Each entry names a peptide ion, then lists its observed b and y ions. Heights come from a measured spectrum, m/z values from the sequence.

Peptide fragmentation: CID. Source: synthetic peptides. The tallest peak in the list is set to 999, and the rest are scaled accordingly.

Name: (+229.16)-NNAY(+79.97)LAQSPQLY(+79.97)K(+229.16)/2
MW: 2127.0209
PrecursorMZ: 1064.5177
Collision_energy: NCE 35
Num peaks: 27
344.213 70 b1
376.276 170 y1
458.256 110 b2
529.293 90 b3
619.305 140 y2
732.389 150 y3
772.323 220 b4
800.375 20 y10++
835.893 20 y11++
860.448 60 y4
885.407 290 b5
892.915 30 y12++
956.444 360 b6
957.501 999 y5
1044.533 430 y6
1084.503 350 b7
1171.535 130 b8
1172.591 70 y7
1243.629 280 y8
1268.587 60 b9
1356.713 170 y9
1396.646 90 b10
1509.730 80 b11
1599.742 60 y10
1670.779 60 y11
1752.760 80 b12
1784.822 40 y12

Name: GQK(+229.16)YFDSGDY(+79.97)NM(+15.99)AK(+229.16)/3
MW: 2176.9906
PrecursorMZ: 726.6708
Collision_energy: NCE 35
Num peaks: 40
272.176 60 b3++
297.678 20 y3++
353.708 30 b4++
354.699 110 y4++
376.276 999 y1
427.242 50 b5++
447.313 899 y2
476.214 40 y5++
484.756 70 b6++
528.272 110 b7++
533.728 120 y6++
543.345 270 b3
556.782 110 b8++
562.238 350 y7++
594.348 390 y3
605.754 569 y8++
614.296 310 b9++
663.268 629 y9++
706.409 809 b4
708.391 729 y4
735.811 110 b10++
736.802 40 y10++
792.832 130 b11++
818.334 190 y11++
853.477 360 b5
866.350 400 b12++
901.868 90 b13++
951.421 220 y5
968.504 480 b6
996.963 40 y12++
1055.536 150 b7
1060.992 50 y13++
1066.448 40 y6
1112.557 70 b8
1123.469 70 y7
1210.501 60 y8
1227.584 40 b9
1325.528 40 y9
1470.614 10 b10
1472.597 40 y10

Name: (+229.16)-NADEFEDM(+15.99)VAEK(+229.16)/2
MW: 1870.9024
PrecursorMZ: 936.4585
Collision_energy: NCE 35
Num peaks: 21
344.213 100 b1
376.276 290 y1
415.250 90 b2
505.318 140 y2
530.277 849 b3
576.355 260 y3
659.320 270 b4
675.424 70 y4
729.337 10 y10++
806.388 150 b5
822.459 500 y5
1050.458 999 b7
1066.529 70 y7
1197.493 90 b8
1213.597 130 y8
1296.562 100 b9
1342.640 400 y9
1367.599 90 b10
1457.667 70 y10
1496.641 190 b11
1528.704 50 y11

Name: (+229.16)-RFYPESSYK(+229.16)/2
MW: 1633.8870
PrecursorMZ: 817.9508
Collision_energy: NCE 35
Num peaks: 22
376.276 270 y1
386.271 230 b1
461.753 20 b5++
470.253 10 y6++
505.269 60 b6++
533.340 100 b2
539.339 230 y2
548.785 20 b7++
625.319 10 y8++
626.371 180 y3
630.317 30 b8++
696.403 290 b3
713.403 939 y4
793.456 60 b4
842.446 60 y5
922.498 719 b5
939.498 999 y6
1009.530 50 b6
1096.562 70 b7
1102.562 330 y7
1249.630 490 y8
1259.626 180 b8

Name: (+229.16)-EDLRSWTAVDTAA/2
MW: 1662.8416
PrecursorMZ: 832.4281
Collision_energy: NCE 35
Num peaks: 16
359.213 40 b1
474.240 270 b2
476.235 20 y5
559.296 30 b7++
587.324 20 b3
594.814 90 b8++
595.812 30 y11++
644.348 120 b9++
653.325 40 y12++
701.862 999 b10++
743.425 100 b4
752.386 240 b11++
787.904 20 b12++
1016.536 20 b6
1188.621 10 b8
1190.616 80 y11

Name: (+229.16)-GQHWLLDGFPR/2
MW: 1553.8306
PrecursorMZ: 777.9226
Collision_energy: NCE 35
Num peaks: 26
272.172 30 y2
287.192 30 b1
415.250 80 b2
419.240 10 y3
426.240 30 b5++
476.262 999 y4
482.782 20 b6++
540.295 20 b7++
552.309 110 b3
568.806 80 b8++
570.801 30 y9++
591.289 60 y5
634.830 10 y10++
642.340 30 b9++
690.867 20 b10++
704.373 80 y6
738.388 170 b4
817.457 80 y7
851.473 90 b5
964.557 80 b6
1003.536 110 y8
1079.583 889 b7
1136.605 20 b8
1140.595 80 y9
1283.673 80 b9
1380.726 20 b10